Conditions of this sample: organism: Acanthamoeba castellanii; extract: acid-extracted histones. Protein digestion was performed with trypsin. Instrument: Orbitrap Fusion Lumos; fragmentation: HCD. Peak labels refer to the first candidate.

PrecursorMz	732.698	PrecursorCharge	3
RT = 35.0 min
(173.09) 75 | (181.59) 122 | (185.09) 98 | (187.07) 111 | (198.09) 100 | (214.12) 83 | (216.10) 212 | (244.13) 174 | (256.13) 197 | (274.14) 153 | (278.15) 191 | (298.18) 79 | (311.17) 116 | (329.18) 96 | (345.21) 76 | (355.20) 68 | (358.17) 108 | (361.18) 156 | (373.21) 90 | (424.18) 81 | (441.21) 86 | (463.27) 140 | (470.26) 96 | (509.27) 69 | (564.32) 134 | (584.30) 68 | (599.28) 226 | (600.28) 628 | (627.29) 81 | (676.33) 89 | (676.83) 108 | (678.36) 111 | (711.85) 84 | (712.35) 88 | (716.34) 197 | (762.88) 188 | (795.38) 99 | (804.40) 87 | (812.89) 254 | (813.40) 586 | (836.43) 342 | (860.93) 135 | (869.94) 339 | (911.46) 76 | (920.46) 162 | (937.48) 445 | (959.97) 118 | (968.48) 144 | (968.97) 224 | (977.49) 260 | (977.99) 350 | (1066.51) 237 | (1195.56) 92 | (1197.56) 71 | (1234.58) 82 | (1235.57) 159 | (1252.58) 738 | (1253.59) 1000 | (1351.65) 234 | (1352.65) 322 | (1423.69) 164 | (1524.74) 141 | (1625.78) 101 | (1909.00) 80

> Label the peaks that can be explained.
y2 +MK 278.15; y4 +GK 463.27; y5 +T 564.32; y6 +N 678.36; y8 +GT 836.43; y9 +T 937.48; y10 +E 1066.51; y11 +E 1195.56; y12 +G 1252.58; y13 +V 1351.65; y13²⁺ 676.33; y14²⁺ +A 711.85; y16²⁺ +TT 812.89; b3 +SGV 244.13; b4 +N 358.17; b20²⁺ 959.97; y12-H2O 1234.58; y12-NH3 1235.57; y18-NH3²⁺ 911.46; y19-NH3²⁺ 968.48; b5-H2O 441.21; int(TTA-H2O) 256.13; int(TTA) 274.14; int(NTL-H2O) 311.17; int(NTL) 329.18; int(TTAV) 373.21; y13²⁺ 13C 676.83; y14²⁺ 13C 712.35; y19-NH3²⁺ 13C 968.97; y12 13C 1253.59; y13 13C 1352.65

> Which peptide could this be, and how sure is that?
SGVNTLTTAVGEETGTNTGKMK
Match confidence: 99%

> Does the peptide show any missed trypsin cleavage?
The missed-cleavage count is 1, with no cut after K20.

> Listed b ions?
b3, b4 and b20.

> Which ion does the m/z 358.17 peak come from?
The signal at m/z 358.17 corresponds to b4, namely the first 4 residues (SGVN), charge 1+.